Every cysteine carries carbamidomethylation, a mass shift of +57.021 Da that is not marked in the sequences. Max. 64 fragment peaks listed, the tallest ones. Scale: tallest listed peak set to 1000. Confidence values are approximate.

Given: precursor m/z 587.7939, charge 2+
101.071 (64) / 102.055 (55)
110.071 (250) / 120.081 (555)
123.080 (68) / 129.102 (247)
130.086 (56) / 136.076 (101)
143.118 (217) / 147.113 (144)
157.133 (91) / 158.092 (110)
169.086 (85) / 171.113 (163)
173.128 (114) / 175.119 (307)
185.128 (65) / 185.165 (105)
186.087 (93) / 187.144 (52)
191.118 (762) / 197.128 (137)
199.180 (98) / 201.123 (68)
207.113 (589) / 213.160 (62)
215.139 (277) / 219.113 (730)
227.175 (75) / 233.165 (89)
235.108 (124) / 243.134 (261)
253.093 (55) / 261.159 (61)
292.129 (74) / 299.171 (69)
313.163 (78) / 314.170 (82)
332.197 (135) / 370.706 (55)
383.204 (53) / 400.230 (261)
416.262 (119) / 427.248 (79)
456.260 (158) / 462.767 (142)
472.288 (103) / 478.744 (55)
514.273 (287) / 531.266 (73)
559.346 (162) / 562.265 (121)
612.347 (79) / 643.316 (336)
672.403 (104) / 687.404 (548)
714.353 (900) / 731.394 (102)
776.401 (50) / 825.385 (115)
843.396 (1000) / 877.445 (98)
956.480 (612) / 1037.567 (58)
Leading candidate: AFLEAENPQR
P(correct): 99%
Other contenders: none
Formula: C51H79N15O17 | Calculated mass: 1173.5778 Da | Intensity explained: 57% | Cleavages seen: 7 of 9 | Order not fixed by the main ion series: A1-F2, P8-Q9
Identified fragments: 175.12 y1, 400.23 y3, 514.27 y4, 643.32 y5, 714.35 y6, 843.40 y7, 956.48 y8, 478.74 y8++, 219.11 b2, 332.20 b3, 158.09 y1-NH3, 383.20 y3-NH3, 825.39 y7-H2O, 191.12 a2, 215.14 internal LE-CO, 233.17 internal FL-CO, 243.13 internal LE, 261.16 internal FL, 314.17 internal LEA, 101.07 Q immonium, 102.06 E immonium, 120.08 F immonium
Probably co-isolated: NALTTLPM(ox)GGGK [z=2] - 147.11 y1, 186.09 b2, 299.17 b3, 562.27 y6, 776.40 y8, 877.45 y9

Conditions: The protein sample was treated with trypsin for digestion. Note that the data were acquired on Orbitrap Exploris 480 with HCD fragmentation.